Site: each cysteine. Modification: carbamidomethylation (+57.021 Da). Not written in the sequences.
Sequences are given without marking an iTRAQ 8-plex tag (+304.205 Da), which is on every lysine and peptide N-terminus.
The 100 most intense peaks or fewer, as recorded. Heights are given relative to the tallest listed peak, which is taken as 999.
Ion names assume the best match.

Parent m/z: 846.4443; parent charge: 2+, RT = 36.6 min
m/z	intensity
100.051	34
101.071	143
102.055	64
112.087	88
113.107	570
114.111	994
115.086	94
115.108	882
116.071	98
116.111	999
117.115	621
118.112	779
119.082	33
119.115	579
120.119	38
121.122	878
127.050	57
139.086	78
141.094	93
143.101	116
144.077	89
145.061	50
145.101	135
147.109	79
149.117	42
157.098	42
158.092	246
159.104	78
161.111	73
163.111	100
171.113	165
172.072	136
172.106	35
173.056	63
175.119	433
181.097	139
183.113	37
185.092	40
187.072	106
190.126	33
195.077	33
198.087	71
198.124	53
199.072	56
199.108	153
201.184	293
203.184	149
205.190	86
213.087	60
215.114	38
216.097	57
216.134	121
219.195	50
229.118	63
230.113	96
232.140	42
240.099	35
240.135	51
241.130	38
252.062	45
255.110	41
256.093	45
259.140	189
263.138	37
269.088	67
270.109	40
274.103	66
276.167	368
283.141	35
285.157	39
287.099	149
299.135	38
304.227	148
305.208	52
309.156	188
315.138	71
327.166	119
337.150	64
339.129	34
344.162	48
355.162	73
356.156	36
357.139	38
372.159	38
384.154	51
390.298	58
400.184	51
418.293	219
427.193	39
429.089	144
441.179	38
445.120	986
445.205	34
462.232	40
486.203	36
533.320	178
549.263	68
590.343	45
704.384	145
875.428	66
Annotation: [(175.12, "y1"), (276.17, "y2"), (462.23, "y4"), (549.26, "y5"), (875.43, "y8"), (418.29, "b1"), (533.32, "b2"), (590.34, "b3"), (704.38, "b4"), (158.09, "y1-NH3"), (259.14, "y2-NH3"), (445.21, "y4-NH3"), (390.30, "a1"), (256.09, "int(SGE-H2O)"), (274.10, "int(SGE)"), (285.16, "int(GNL)"), (287.10, "int(DGN)"), (309.16, "int(PTQ-H2O)"), (327.17, "int(PTQ)"), (400.18, "int(DGNL)"), (101.07, "Imm-Q"), (102.06, "Imm-E"), (112.09, "Imm-R-NH3"), (305.21, "intact tag"), (113.11, "reporter"), (114.11, "reporter"), (115.11, "reporter"), (116.11, "reporter"), (117.12, "reporter"), (118.11, "reporter"), (119.12, "reporter"), (120.12, "reporter"), (121.12, "reporter")]
Best hit: LDGNLPTQSGETR
Est. probability: 0.99
Alternatives: none
Modifications: only the fixed ones
Formula: C63[13C]7H118N21[15N]O26
Monoisotopic mass: 1690.8793 Da
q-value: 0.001
Observed mass: 1690.874 Da

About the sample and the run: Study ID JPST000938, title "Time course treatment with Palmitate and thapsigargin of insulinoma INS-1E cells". The sample material stems from Rattus rattus. Enzymatic digestion was performed using trypsin. Data were collected with HCD fragmentation on LTQ Orbitrap Velos.